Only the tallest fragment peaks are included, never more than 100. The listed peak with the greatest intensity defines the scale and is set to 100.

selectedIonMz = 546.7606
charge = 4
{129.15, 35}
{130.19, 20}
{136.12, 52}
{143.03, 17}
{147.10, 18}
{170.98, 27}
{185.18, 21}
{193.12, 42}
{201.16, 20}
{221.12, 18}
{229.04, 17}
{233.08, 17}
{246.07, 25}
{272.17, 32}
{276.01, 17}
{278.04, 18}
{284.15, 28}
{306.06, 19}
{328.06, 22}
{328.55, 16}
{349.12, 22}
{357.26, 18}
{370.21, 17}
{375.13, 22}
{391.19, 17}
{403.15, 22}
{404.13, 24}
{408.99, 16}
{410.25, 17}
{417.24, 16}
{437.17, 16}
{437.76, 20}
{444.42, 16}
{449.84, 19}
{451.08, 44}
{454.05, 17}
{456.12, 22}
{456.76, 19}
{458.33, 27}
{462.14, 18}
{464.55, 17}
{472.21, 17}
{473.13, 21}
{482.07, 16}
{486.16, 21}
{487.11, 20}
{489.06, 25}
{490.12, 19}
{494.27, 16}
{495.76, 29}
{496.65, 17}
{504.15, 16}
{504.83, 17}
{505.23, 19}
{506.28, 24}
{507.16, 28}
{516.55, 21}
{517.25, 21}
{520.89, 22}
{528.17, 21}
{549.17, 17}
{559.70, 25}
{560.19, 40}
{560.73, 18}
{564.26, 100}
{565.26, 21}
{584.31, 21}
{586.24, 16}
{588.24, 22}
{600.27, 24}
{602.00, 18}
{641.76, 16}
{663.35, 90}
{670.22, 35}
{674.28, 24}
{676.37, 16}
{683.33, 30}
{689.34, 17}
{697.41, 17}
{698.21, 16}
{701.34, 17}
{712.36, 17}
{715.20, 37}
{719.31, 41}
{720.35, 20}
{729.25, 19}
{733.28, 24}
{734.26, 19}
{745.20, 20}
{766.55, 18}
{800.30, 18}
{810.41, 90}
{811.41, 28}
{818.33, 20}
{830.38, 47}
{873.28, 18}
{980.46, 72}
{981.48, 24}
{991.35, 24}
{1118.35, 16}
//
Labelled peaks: y1 +K at 147.10, y2 +V at 246.07, y3 +E at 375.13, y4 +N at 489.06, y6 +GH at 683.33, y7 +F at 830.38, y10 +GAC[Carbamidomethyl] at 1118.35, y10++ at 560.19, y12++ +GY at 670.22, y18++ at 991.35, b6 at 676.37, b7 +G at 733.28, y1-H2O at 129.15, b7-H2O at 715.20, imm(Y) at 136.12
Plausible peptides: {"DSKPTFGLGYGAC[Carbamidomethyl]FGHNEVK": 0.99}
Modifications: carbamidomethylation on C13 | Theoretical neutral mass: 2183.0106 Da | Cleavages seen: 11 of 19 | From protein: Phosphonate metabolism (Tery_4999, Q10V11) | Organism: Trichodesmium erythraeum

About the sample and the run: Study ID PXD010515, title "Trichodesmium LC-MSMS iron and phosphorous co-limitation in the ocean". Organism: Trichodesmium erythraeum IMS101. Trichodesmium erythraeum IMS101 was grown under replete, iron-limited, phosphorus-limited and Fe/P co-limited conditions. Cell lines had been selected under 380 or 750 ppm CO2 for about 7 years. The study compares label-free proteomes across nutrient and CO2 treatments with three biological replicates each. Proteins extracted, embedded in polyacrylamide tube gel, reduced, alkylated, trypsin digested, peptides extracted; label-free LC-MS/MS on Orbitrap Fusion. Sample conditions: strain: IMS101. The proteins were cleaved with trypsin. The peptides were measured on Orbitrap Fusion. Expect fragment mass errors of up to 0.5 m/z.